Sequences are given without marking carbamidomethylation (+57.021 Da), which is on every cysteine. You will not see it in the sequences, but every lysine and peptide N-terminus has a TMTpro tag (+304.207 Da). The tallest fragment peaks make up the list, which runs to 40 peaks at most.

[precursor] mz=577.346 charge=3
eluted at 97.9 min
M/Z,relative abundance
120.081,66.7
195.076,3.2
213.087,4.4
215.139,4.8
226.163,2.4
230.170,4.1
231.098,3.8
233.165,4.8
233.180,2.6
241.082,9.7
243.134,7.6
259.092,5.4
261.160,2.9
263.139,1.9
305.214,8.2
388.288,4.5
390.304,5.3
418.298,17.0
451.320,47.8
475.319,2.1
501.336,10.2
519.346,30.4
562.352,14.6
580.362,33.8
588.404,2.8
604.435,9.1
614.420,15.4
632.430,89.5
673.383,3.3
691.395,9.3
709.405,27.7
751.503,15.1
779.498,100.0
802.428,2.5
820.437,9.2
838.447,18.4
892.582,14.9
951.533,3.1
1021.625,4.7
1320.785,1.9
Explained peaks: 451.32 is y1+ | 226.16 is y1++ | 580.36 is y2+ | 709.41 is y3+ | 838.45 is y4+ | 951.53 is y5+ | 418.30 is b1+ | 519.35 is b2+ | 632.43 is b3+ | 779.50 is b4+ | 892.58 is b5+ | 1021.63 is b6+ | 562.35 is y2-H2O+ | 691.40 is y3-H2O+ | 820.44 is y4-H2O+ | 501.34 is b2-H2O+ | 614.42 is b3-H2O+ | 390.30 is a1+ | 604.44 is a3+ | 751.50 is a4+ | 215.14 is TL internal | 231.10 is EE-CO internal | 233.17 is LF-CO internal | 241.08 is EE-H2O internal | 243.13 is LE internal | 259.09 is EE internal | 261.16 is LF internal | 120.08 is imm. F | 305.21 is tag ion
First choice: ITLFLEEEK (99%)
PTMs: only the fixed ones
Molecular formula: C68[13C]14H134N12[15N]4O23
Calculated monoisotopic mass: 1729.0159 Da
Share of listed intensity explained: 95%
Backbone bonds with an ion: 8 of 8
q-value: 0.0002
Precursor neutral mass: 1729.016 Da
Order taken from the database: none

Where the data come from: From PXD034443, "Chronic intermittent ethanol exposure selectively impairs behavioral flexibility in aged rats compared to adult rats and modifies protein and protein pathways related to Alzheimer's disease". Organism: Rattus norvegicus. Experimental condition: material: hippocampus; time: young adult (8 weeks old at start); tmt mix: ethanol gavage and water gavage rats; fraction: 8. Enzyme: trypsin. Instrument for these spectra: Q Exactive HF.